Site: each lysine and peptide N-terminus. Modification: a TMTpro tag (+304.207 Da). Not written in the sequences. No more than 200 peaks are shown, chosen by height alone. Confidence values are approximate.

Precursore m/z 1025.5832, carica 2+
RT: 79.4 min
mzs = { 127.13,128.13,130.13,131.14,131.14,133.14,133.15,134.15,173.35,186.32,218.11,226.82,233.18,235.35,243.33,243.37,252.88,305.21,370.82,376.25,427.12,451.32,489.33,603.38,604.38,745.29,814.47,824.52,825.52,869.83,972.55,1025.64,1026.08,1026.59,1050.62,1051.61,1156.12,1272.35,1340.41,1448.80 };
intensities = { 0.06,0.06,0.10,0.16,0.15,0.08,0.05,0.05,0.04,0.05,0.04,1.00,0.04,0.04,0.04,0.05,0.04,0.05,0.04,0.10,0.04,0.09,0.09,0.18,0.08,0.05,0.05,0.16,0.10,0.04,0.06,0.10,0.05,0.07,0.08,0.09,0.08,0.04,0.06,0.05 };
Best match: ALNPNWPEPYIK
Est. probability: 99%
PTMs: only the fixed ones; Calculated mass: 2049.1544 Da; Error: -1.3 ppm; Bonds covered: 7 of 11; Neutral mass: 2049.152 Da
Labelled peaks: reporter ion = 127.13 | reporter ion = 128.13 | reporter ion = 130.13 | reporter ion = 131.14 | reporter ion = 131.14 | reporter ion = 133.14 | reporter ion = 133.15 | reporter ion = 134.15 | cleaved tag = 305.21 | b1 = 376.25 | y1 = 451.32 | b2 = 489.33 | b3 = 603.38 | b3 isotope = 604.38 | b5 = 814.47 | y4 = 824.52 | y4 isotope = 825.52 | y6 = 1050.62 | y6 isotope = 1051.61

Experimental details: Peptides were produced with trypsin as the protease. The measurements were made on Orbitrap Fusion Lumos.